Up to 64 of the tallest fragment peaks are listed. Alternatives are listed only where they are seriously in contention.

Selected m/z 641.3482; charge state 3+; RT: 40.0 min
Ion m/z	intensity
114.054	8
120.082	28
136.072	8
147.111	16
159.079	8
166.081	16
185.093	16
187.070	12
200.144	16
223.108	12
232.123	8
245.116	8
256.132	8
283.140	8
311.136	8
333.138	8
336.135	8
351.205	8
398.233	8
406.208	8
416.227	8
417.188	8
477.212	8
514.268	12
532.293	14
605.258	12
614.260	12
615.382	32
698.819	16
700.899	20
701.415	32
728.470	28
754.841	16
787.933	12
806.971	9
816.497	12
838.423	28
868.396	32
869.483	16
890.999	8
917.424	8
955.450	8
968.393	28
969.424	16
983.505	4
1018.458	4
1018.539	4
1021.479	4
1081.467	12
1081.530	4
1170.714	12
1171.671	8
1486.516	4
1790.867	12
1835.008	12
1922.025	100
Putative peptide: SPYQEFTDLLLAKPTAK, probability 99%
Mods: none
Theoretical neutral mass: 1921.0197 Da
Precursor mass error: +1.6 ppm
Matched intensity: 42%
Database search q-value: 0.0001
Precursor neutral mass: 1921.023 Da
Residues whose order the peaks leave open: Q4-E5, T7-D8, A12-A16
Fragment annotation: 147.111 [y1+]; 615.382 [y6+]; 728.470 [y7+]; 1170.714 [y11+]; 787.933 [y14++]; 869.483 [y15++]; 1835.008 [y16+]; 185.093 [b2+]; 605.258 [b5+]; 968.393 [b8+]; 1081.467 [b9+]; 398.233 [y4-H2O+]; 1922.025 [prec+]; 120.082 [F immonium]

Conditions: Species of origin: Actinidia chinensis. Enzyme: trypsin. Source instrument: TripleTOF 6600.